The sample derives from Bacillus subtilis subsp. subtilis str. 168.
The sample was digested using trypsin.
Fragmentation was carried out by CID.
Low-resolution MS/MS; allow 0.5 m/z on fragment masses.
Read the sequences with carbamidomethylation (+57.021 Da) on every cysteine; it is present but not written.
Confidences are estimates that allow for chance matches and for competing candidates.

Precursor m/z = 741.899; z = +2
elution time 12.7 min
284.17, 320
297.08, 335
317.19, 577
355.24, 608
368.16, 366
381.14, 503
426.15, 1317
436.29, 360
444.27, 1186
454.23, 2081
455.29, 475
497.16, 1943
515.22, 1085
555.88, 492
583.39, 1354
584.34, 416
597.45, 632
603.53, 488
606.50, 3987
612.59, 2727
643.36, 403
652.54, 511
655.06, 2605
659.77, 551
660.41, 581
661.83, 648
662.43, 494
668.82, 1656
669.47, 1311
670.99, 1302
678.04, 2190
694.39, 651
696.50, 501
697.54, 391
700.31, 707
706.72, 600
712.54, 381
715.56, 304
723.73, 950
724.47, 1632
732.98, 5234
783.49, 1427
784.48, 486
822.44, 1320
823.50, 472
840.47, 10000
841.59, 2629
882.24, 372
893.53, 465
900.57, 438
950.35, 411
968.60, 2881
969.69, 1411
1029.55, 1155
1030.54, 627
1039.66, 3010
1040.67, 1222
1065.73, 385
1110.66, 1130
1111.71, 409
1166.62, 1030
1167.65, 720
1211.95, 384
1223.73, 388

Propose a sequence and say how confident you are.
AAETAAKGSIEHGLK (prob. 0.99)

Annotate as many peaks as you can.
840.47,y8
732.98,precursor-H2O++
606.50,y12++
1039.66,y10
968.60,y9
612.59,b13++
841.59,y8 isotope
454.23,y4
497.16,b6-H2O
783.49,y7
969.69,y9 isotope
583.39,y5
822.44,y8-H2O
426.15,b5-H2O
670.99,y13++
1040.67,y10 isotope
444.27,b5
1029.55,b11
1110.66,y11
515.22,b6
1166.62,b12
1167.65,b12 isotope
700.31,b8
1030.54,b11 isotope
355.24,b4-H2O
317.19,y3
696.50,y6
555.88,y11++
784.48,y7 isotope
455.29,y4 isotope
900.57,b10
584.34,y5 isotope
1111.71,y11 isotope
643.36,b7
1223.73,b13
436.29,y4-H2O

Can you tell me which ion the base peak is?
m/z 840.47 represents y8, namely the last 8 residues (GSIEHGLK), charge 1+.

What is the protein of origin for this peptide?
Small ribosomal subunit protein uS11 (rpsK, P04969), residues 68 to 82.

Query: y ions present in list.
y3, y4, y5, y6, y7, y8, y9, y10, y11, y12 and y13.

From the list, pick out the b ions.
b5, b6, b7, b8, b10, b11, b12 and b13.